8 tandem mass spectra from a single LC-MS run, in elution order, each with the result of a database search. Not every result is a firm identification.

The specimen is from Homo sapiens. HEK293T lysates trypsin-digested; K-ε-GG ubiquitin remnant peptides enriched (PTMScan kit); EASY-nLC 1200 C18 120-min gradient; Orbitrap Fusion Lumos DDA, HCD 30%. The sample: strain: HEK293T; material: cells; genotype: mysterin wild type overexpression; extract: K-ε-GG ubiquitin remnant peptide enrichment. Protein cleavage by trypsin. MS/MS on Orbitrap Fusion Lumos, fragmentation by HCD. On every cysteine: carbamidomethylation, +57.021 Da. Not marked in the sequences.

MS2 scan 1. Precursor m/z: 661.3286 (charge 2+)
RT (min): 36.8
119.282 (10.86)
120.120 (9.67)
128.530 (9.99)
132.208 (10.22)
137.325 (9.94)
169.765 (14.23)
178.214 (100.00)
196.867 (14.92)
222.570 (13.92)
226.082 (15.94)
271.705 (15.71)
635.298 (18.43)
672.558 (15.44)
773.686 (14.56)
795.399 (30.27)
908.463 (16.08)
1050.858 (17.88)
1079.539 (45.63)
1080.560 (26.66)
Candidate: NQGNLYDK(+114.04)AGK
Match confidence: 0.45
Lower-ranked matches: NQGNLYDKAGK(+114.04), 0.15
Same sequence; the site is what is uncertain.
Ion assignments for the first candidate:
1079.539 y(9)
795.399 y(6)
226.082 b(2)-NH3

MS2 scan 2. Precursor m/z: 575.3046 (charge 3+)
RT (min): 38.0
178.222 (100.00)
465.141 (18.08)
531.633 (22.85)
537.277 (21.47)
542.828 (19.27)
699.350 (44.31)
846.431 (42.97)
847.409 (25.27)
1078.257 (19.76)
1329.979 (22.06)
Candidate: AVTHQVK(+114.04)FGQQNPR
Match confidence: 0.60
Lower-ranked matches: none close
Ion assignments:
699.350 y(6)
846.431 y(7)
537.277 b(5)

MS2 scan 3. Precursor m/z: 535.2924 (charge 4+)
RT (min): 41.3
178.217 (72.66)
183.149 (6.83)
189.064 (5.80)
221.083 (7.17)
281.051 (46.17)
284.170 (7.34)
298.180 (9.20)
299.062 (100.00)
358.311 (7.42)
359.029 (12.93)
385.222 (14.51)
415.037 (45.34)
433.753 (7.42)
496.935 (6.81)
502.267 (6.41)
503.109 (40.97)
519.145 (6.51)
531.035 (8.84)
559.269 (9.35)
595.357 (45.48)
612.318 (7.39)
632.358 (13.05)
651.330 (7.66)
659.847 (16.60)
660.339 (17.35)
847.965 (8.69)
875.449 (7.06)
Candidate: KSDLDTSKPLSEK(+114.04)PITHK
Match confidence: 0.90
Lower-ranked matches: none close
Precursor mass error: +1.2 ppm
Explained intensity: 24%
Bonds covered: 7 of 17
Ion assignments:
595.357 y(5)
385.222 y(3)
632.358 y(10)++
559.269 b(5)
298.180 y(5)++
531.035 precursor-NH3++++
847.965 y(14)++
651.330 b(12)++
284.170 y(2)
875.449 b(8)

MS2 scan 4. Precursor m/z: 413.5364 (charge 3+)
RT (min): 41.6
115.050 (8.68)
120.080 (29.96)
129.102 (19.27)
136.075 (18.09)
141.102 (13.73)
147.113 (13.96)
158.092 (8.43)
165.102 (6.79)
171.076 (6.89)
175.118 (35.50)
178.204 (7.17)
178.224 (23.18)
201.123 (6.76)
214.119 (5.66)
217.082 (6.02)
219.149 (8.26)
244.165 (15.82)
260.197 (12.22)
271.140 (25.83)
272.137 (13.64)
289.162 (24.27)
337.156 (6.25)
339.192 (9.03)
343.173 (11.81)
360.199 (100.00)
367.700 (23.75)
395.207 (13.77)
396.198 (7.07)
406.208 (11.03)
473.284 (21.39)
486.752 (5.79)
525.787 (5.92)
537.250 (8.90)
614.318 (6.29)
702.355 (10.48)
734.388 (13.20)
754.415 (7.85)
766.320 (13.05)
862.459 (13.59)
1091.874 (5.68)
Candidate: YK(+114.04)MGGDIANR
Match confidence: 0.99
Lower-ranked matches: none close
Precursor mass error: +0.0 ppm
Explained intensity: 47%
Bonds covered: 6 of 9
Ion assignments:
360.199 y(3)
175.118 y(1)
289.162 y(2)
473.284 y(4)
136.075 imm. Y
272.137 y(2)-NH3
766.320 b(6)
343.173 y(3)-NH3
406.208 b(2)
702.355 y(7)
537.250 b(3)
115.050 GG internal
158.092 y(1)-NH3

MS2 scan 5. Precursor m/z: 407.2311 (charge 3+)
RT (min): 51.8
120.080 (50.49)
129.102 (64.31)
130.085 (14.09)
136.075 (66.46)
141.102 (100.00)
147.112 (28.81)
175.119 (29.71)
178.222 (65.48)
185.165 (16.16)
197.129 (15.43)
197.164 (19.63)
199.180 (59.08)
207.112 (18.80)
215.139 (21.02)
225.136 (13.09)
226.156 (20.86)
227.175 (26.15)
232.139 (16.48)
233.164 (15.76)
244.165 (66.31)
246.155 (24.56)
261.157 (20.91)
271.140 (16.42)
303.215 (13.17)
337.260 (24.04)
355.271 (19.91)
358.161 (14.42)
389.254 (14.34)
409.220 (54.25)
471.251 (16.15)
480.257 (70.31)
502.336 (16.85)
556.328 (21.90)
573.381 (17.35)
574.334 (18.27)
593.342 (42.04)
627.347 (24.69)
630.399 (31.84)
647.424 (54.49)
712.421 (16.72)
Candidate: LK(+114.04)DGVLAYAR
Match confidence: 0.99
Lower-ranked matches: none close
Precursor mass error: -0.5 ppm
Explained intensity: 26%
Bonds covered: 6 of 9
Ion assignments:
480.257 y(4)
136.075 imm. Y
409.220 y(3)
593.342 y(5)
175.119 y(1)
627.347 b(5)
246.155 y(2)
471.251 b(3)

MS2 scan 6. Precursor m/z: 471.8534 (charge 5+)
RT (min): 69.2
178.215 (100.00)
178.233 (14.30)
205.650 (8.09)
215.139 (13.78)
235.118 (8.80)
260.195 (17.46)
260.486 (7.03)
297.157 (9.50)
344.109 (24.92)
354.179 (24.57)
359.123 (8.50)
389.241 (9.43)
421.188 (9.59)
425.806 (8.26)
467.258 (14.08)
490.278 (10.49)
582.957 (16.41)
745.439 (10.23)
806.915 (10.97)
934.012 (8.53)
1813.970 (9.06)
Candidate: EK(+114.04)LCFLDKVEPHATIAEIK
Match confidence: 0.60
Lower-ranked matches: none close
Ion assignments:
354.179 b(2)-H2O
260.195 y(2)
467.258 b(3)-H2O
490.278 y(9)++
745.439 y(7)
421.188 LCF internal
389.241 y(3)

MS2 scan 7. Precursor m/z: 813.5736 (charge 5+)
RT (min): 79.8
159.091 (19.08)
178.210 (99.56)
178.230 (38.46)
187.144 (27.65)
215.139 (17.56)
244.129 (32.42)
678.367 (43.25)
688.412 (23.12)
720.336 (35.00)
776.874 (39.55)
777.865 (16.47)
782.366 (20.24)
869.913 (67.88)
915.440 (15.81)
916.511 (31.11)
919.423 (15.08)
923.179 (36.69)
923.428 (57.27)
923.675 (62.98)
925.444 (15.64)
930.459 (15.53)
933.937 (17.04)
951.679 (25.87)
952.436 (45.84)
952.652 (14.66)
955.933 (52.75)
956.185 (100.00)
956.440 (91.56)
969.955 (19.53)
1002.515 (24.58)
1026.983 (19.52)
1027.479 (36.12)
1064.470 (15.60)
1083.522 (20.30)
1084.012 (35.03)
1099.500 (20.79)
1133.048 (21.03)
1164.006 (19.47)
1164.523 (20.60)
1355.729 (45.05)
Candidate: SGVMSEK(+114.04)DHMVTMHDVLDAQWLYDNHKDESYLR
Match confidence: 0.90
Lower-ranked matches: none close
Precursor mass error: +0.4 ppm
Explained intensity: 27%
Bonds covered: 9 of 32
Ion assignments:
869.913 y(13)++
776.874 y(12)++
1027.479 y(16)++ 13C
720.336 y(11)++
244.129 b(3)
1133.048 y(18)++
1099.500 b(19)++
1083.522 y(17)++
782.366 y(6)
1026.983 y(16)++
159.091 imm. W
933.937 y(14)++
925.444 y(14)-NH3++

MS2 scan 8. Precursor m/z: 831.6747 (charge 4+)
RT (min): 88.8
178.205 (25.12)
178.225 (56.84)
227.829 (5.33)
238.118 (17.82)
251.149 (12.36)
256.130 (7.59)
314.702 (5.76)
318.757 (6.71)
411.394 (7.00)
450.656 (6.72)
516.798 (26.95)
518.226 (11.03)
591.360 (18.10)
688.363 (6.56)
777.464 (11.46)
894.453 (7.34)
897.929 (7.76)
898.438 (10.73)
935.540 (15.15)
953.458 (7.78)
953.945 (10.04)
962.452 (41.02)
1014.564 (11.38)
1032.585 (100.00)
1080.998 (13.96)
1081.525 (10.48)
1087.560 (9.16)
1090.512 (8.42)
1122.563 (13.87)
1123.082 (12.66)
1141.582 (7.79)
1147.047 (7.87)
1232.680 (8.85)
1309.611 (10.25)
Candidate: KEEMPATK(+114.04)GGFSFGNVEPASLPSASVFVLGR
Match confidence: 0.70
Lower-ranked matches: K(+114.04)EEMPATKGGFSFGNVEPASLPSASVFVLGR, 0.20
Same sequence; the site is what is uncertain.
Ion assignments for the first candidate:
1032.585 y(10)
962.452 b(17)++
516.798 y(10)++
591.360 y(5)
238.118 PAS-H2O internal
935.540 y(9)
1080.998 b(20)-H2O++
777.464 y(7)
1014.564 y(10)-H2O
518.226 b(4)
898.438 b(16)++ 13C
953.945 b(17)-NH3++
1232.680 y(12)
953.458 b(17)-H2O++
897.929 b(16)++
256.130 PAS internal